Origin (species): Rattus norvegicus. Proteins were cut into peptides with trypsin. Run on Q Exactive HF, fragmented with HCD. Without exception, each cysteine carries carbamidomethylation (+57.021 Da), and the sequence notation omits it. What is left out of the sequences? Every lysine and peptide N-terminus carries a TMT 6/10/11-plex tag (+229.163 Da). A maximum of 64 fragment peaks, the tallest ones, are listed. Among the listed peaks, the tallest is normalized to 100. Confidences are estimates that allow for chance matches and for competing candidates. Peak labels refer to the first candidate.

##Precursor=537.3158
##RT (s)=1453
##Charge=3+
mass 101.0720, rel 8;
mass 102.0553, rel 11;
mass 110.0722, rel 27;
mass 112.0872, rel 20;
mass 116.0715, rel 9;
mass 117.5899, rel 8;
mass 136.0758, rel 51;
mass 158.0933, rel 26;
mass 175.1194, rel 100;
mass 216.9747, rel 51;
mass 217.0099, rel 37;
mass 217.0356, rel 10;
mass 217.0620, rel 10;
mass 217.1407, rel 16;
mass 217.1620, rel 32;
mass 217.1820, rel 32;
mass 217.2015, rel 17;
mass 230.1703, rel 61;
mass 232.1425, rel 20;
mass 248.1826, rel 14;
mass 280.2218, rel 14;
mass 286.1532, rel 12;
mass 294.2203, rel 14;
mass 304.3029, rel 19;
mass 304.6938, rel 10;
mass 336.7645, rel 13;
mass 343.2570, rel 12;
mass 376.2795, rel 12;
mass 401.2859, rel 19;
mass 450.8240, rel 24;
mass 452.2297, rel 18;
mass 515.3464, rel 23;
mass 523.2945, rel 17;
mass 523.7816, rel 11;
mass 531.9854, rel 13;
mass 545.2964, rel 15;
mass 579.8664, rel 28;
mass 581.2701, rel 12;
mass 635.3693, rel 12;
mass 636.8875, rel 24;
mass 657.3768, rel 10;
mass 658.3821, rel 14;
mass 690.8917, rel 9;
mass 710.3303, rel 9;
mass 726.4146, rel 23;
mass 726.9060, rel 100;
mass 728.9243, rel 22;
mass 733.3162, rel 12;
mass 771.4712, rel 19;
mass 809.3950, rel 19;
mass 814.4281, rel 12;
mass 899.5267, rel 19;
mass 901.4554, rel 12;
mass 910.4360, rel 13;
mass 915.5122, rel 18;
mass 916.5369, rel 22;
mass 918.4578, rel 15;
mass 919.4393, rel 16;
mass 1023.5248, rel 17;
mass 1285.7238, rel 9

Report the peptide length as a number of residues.
Number of residues: 9.

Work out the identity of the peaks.
y1 +R = 175.1194; y3 +NY = 452.2297; y4 +E = 581.2701; y5 +E = 710.3303; y6 +V = 809.3950; y7 +T = 910.4360; y8 +L = 1023.5248; b1++ +K = 294.2203; b3++ +LT = 401.2859; b4++ +V = 450.8240; b5++ +E = 515.3464; b6++ +E = 579.8664; b7++ +N = 636.8875; y1-NH3 = 158.0933; Imm-E = 102.0553; Imm-R-NH3 = 112.0872; Imm-Y = 136.0758; intact tag = 230.1703

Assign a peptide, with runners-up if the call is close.
KLTVEENYR, 99%

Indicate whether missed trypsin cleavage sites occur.
The count is 1, after K1.

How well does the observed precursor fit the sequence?
By calculation the m/z is 537.3153, which means an error of +0.9 ppm.

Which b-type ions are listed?
b1, b3, b4, b5, b6 and b7.